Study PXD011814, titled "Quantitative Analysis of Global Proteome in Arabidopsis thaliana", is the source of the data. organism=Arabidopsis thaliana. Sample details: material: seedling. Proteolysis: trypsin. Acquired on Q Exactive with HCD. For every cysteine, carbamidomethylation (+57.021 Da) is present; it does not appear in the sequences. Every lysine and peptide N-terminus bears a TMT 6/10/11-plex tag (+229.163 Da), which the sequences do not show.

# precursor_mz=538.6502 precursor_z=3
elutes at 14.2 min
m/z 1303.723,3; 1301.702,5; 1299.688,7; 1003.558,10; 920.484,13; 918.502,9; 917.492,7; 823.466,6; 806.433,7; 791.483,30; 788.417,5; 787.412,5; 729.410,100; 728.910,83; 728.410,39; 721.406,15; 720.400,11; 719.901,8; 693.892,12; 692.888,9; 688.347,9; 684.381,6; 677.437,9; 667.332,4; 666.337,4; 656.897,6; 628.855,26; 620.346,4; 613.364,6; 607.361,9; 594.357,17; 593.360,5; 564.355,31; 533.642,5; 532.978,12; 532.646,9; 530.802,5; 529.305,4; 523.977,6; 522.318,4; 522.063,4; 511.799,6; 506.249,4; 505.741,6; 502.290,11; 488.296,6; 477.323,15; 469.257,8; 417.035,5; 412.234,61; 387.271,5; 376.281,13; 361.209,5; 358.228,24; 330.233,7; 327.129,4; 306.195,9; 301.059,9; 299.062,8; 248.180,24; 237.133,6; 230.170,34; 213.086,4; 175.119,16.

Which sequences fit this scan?
QPRPDNLSTK, very strong

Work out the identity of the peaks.
whole tag at 230.170 | b3 2+ at 306.195 | internal-PDN at 327.129 | a1 at 330.233 | b1 at 358.228 | y1 at 376.281 | b5 2+ at 412.234 | b6 2+ at 469.257 | y2 at 477.323 | y7 2+ at 502.290 | p-H2O 3+ at 532.646 | p-NH3 3+ at 532.978 | y3 at 564.355 | b3-NH3 at 594.357 | y9-NH3 2+ at 620.346 | y9 2+ at 628.855 | y4 at 677.437 | y5 at 791.483 | b5-NH3 at 806.433 | b5 at 823.466 | b6-NH3 at 920.484 | y7 at 1003.558

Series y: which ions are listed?
y1, y2, y3, y4, y5, y7 and y9.

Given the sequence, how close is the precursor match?
Using the theoretical m/z of 538.6507, one obtains an error of -0.9 ppm.

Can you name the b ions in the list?
b1, b3, b5 and b6.

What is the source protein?
Pentatricopeptide repeat-containing protein At4g35850, mitochondrial (At4g35850, Q8VYR5), residues 195 to 204 (other genes whose proteins hold it: 2).